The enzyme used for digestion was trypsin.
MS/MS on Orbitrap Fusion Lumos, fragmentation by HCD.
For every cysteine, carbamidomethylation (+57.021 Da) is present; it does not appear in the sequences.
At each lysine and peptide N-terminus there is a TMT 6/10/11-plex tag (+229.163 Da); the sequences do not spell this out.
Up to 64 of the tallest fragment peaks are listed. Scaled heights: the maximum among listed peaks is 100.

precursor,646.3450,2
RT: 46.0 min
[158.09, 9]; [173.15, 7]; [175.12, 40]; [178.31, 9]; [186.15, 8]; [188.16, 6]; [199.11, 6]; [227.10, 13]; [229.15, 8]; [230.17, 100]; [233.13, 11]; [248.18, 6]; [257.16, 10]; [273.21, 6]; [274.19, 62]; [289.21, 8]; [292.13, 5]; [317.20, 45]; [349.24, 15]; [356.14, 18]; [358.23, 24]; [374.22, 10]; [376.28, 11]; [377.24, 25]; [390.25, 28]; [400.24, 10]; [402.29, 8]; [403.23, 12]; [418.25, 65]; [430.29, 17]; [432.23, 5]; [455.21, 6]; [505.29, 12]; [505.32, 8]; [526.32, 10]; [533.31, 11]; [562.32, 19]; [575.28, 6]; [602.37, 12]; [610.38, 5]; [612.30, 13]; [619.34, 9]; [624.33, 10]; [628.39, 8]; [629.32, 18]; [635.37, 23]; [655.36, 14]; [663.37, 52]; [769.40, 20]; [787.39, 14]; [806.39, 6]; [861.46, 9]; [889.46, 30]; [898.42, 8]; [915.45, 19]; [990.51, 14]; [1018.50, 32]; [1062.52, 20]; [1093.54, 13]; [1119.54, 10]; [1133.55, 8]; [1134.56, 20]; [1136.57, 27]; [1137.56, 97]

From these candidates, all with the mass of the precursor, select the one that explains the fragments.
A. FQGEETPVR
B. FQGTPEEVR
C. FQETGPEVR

B fits best. Matched b and y fragment ions: 8 for A, 12 for B and 9 for C.

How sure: secure
Peak annotations: 175.12 = y1, 274.19 = y2, 403.23 = y3, 629.32 = y5, 787.39 = y7, 915.45 = y8, 377.24 = b1, 505.29 = b2, 562.32 = b3, 663.37 = b4, 889.46 = b6, 1018.50 = b7, 158.09 = y1-NH3, 257.16 = y2-NH3, 612.30 = y5-NH3, 898.42 = y8-NH3, 349.24 = a1, 635.37 = a4, 861.46 = a6, 990.51 = a7, 356.14 = PEE internal, 455.21 = PEEV internal, 230.17 = intact tag